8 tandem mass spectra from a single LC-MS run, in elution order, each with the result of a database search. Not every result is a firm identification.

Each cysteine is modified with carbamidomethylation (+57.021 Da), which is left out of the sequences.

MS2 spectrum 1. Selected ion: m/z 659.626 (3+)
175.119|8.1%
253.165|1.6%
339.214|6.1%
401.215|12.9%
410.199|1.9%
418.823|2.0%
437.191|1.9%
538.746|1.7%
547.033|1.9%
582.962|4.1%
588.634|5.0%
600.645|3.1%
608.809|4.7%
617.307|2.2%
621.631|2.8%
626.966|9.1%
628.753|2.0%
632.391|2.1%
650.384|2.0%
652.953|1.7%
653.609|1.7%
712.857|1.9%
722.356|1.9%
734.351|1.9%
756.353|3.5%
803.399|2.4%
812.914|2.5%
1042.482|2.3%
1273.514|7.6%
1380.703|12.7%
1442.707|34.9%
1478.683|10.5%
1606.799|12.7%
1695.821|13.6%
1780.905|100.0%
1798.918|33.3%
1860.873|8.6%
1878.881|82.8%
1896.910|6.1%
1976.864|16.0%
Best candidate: LRS(ph)PERQESVFS(ph)PER
Confidence: probable
Explained peaks: y1 = 175.119, b2-NH3 = 253.165, b3-H3PO4 = 339.214, y3 = 401.215, b6++ = 410.199, b3 = 437.191, b8++ = 538.746, y10-H3PO4++ = 608.809, y5-H3PO4 = 617.307, parent-H3PO4+++ = 626.966, y7-H3PO4 = 803.399, y12-H3PO4 = 1442.707, b12-H3PO4 = 1478.683, parent = 1976.864

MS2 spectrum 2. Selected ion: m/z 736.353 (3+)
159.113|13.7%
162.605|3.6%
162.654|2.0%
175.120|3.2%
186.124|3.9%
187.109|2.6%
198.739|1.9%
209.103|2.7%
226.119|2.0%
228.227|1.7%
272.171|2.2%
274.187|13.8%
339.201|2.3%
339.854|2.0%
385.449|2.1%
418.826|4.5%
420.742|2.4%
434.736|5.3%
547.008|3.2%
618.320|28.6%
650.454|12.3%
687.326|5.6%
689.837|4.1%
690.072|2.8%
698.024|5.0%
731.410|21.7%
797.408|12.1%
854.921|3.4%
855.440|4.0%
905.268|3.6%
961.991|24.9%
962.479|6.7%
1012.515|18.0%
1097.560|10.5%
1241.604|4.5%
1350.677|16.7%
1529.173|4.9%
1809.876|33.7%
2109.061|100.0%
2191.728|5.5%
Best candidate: SVLTDQRS(ph)LDSGHLSQEVR
Confidence: secure
Explained peaks: a2 = 159.113, y1 = 175.120, b2 = 187.109, y2 = 274.187, y7++ = 434.736, y5 = 618.320, b13-H3PO4++ = 689.837, y6 = 731.410, y14-H3PO4++ = 797.408, y15-H3PO4++ = 854.921, y17-H3PO4++ = 961.991, y9 = 1012.515, b10-H3PO4 = 1097.560, b12-H3PO4 = 1241.604, y16-H3PO4 = 1809.876

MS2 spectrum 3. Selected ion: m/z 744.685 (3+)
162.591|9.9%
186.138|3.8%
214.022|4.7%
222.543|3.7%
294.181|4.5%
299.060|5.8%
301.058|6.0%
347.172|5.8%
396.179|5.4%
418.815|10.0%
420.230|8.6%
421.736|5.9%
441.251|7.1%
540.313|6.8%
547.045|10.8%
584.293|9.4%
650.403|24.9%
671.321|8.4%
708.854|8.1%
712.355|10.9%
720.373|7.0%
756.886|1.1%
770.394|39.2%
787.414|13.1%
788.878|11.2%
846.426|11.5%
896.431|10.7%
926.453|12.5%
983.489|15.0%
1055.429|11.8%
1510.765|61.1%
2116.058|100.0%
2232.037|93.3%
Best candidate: RQQGNSVSS(ph)PKDNVDVFFK
Confidence: favoured
Not ruled out: RQQGNSVS(ph)SPKDNVDVFFK (outside chance)
Explained peaks (first sequence): y2 = 294.181, y3 = 441.251, y4 = 540.313, b5 = 584.293, b6 = 671.321, b7 = 770.394, b9-H3PO4 = 926.453, y8 = 983.489

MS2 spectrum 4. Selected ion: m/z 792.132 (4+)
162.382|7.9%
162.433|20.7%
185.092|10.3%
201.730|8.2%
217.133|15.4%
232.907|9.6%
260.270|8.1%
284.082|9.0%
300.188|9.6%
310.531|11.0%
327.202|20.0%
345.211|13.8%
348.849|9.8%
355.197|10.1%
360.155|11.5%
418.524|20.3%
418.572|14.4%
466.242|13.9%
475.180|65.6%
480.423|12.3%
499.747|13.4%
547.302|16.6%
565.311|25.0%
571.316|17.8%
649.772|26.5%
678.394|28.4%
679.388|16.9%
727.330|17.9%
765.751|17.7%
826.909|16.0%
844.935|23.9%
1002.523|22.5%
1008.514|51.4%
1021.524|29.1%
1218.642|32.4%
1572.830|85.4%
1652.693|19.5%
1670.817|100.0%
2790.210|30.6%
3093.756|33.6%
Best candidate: INHTVILDDPFDDPSGLPIPDRS(ph)PEPTK
Confidence: probable
Explained peaks: int. PS = 185.092, y3-H2O = 327.202, y3 = 345.211, int. PSGL = 355.197, int. DPF = 360.155, b4 = 466.242, int. DDPF = 475.180, b5-H2O = 547.302, b5 = 565.311, y5 = 571.316, b6 = 678.394, y15-H2O++ = 826.909, y9-H3PO4 = 1008.514, b9 = 1021.524, y11-H3PO4 = 1218.642, y15-H3PO4 = 1572.830, y15 = 1670.817

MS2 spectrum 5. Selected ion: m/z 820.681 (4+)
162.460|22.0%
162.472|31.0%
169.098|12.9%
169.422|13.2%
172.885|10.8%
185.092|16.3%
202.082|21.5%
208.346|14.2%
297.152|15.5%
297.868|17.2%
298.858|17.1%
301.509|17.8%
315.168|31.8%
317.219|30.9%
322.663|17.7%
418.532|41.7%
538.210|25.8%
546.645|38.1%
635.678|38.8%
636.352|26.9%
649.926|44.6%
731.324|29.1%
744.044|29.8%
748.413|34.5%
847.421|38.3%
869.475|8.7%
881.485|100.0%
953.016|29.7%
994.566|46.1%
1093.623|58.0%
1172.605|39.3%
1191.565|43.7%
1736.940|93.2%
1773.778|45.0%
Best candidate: NSIVTS(ph)PKGNLPSPALEAQTTVIHNVVDGIK
Confidence: favoured
Not ruled out: NSIVT(ph)SPKGNLPSPALEAQTTVIHNVVDGIK (outside chance); NSIVTSPKGNLPS(ph)PALEAQTTVIHNVVDGIK (outside chance)
Explained peaks (first sequence): int. PA = 169.098, int. PS = 185.092, b2 = 202.082, b3-H2O = 297.152, b3 = 315.168, y3 = 317.219, y18+++ = 635.678, y8 = 881.485, y18++ = 953.016, y9 = 994.566, y10 = 1093.623, b11 = 1191.565, y16 = 1736.940

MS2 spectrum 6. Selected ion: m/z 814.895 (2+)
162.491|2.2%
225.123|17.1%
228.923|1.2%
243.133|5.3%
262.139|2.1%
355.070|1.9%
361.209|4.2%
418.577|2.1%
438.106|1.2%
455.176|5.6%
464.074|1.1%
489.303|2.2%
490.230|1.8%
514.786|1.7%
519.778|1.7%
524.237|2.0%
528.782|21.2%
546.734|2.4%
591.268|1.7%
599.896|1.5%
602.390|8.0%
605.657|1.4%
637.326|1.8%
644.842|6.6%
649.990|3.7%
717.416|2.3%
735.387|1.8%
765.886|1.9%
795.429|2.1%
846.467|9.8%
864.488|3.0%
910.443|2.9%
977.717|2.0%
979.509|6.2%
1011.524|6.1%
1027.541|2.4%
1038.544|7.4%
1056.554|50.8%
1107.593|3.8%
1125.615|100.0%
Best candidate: (ac)-SLYPS(ph)LEDLKVDK
Confidence: secure
Explained peaks: b2-H2O = 225.123, b2 = 243.133, y2 = 262.139, y3 = 361.209, y4 = 489.303, y9-H3PO4++ = 514.786, y5 = 602.390, y11-H3PO4++ = 644.842, y6 = 717.416, y7 = 846.467, y10-H3PO4 = 1125.615

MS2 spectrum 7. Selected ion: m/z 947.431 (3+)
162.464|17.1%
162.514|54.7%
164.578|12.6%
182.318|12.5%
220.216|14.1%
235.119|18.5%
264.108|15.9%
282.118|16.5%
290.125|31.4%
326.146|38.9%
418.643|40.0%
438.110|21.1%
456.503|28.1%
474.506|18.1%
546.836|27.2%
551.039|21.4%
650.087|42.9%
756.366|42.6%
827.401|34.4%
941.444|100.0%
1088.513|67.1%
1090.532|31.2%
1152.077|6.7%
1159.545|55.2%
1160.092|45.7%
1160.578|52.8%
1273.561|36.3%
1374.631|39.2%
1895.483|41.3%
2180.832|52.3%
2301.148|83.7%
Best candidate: STHPLLNKS(ph)QS(ph)LTNAFNAFGETFR
Confidence: uncertain
Not ruled out: S(ph)T(ph)HPLLNKSQSLTNAFNAFGETFR (outside chance); S(ph)THPLLNKS(ph)QSLTNAFNAFGETFR (outside chance)
Explained peaks (first sequence): b3 = 326.146, y6 = 756.366, y7 = 827.401, y8 = 941.444, y9 = 1088.513, y10 = 1159.545, y12 = 1374.631

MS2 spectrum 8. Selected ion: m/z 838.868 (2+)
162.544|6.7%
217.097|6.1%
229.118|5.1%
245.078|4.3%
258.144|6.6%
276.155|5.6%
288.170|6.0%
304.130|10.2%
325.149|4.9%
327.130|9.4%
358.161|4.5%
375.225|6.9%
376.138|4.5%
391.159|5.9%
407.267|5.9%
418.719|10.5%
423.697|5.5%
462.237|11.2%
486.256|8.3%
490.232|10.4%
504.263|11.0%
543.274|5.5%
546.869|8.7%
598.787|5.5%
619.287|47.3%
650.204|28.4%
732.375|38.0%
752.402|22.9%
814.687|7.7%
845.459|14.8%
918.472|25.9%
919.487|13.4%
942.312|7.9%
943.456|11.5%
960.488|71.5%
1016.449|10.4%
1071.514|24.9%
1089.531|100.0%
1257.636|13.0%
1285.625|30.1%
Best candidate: SSFS(ph)VEDLLDEVEK
Confidence: probable
Not ruled out: SS(ph)FSVEDLLDEVEK (outside chance)
Explained peaks (first sequence): int. VE = 229.118, int. ED = 245.078, y2-H2O = 258.144, y2 = 276.155, b3-H2O = 304.130, int. EDL = 358.161, y3 = 375.225, b4-H3PO4 = 391.159, y4-H2O = 486.256, b5-H3PO4 = 490.232, y4 = 504.263, y5 = 619.287, y6 = 732.375, y7 = 845.459, y8-NH3 = 943.456, y8 = 960.488, y9-H2O = 1071.514, y9 = 1089.531

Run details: The sample comes from Carassius carassius. Conditions of this sample: material: brain; extract: phosphopeptides (TiO2 enrichment). The proteins had been digested by trypsin. The experiment used Q Exactive as its mass spectrometer.